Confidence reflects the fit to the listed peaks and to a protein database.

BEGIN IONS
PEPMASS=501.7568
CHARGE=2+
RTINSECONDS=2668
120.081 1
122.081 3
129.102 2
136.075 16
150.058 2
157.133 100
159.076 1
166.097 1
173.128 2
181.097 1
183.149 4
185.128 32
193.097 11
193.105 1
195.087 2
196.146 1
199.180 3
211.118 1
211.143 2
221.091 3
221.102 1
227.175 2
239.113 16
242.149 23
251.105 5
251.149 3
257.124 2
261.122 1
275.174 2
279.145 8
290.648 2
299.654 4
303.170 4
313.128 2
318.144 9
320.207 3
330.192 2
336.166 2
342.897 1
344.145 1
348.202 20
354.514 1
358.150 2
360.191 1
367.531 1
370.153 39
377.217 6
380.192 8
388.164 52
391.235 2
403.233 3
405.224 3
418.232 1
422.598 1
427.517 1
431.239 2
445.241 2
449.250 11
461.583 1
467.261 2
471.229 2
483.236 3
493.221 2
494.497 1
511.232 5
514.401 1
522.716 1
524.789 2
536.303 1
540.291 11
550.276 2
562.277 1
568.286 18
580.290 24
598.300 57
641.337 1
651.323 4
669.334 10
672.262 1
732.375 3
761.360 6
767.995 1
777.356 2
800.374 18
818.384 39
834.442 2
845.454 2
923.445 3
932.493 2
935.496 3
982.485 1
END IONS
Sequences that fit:
1) AIGYPIHTM	high, 99%
Elemental formula: C46H71N11O12S | Theoretical neutral mass: 1001.5004 Da | Cleavages seen: 6 of 8 | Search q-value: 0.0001 | Measured neutral mass: 1001.499 Da | Order taken from the database: A1-I2, P5-I6
Ions assigned:
imm. Y 136.075
y1 150.058
a2 157.133
int(PI-CO) 183.149
b2 185.128
int(GY-CO) 193.097
int(HT-CO) 211.118
int(PI) 211.143
int(GY) 221.091
int(HT-H2O) 221.102
int(HT) 239.113
b3 242.149
y2 251.105
int(IH) 251.149
int(YP) 261.122
y5-H2O++ 290.648
y5++ 299.654
int(GYP) 318.144
int(PIH) 348.202
y3-H2O 370.153
y3 388.164
int(PIHT) 449.250
y4-H2O 483.236
y5-H2O 580.290
y5 598.300
y6 761.360
y7-H2O 800.374
y7 818.384

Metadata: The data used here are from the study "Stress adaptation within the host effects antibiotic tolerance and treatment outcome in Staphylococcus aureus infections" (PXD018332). Origin (species): Staphylococcus aureus. The study asks how host-mediated stress (acidic pH, neutrophils, murine abscesses) and antibiotic treatment promote antibiotic-tolerant persisters in Staphylococcus aureus. Proteomics of insoluble protein fractions was used to link protein aggregation with dormancy and regrowth. Recorded for this sample: extract: insoluble protein fraction, trypsin digest. The proteins underwent trypsin digestion. Spectra were acquired on Q Exactive.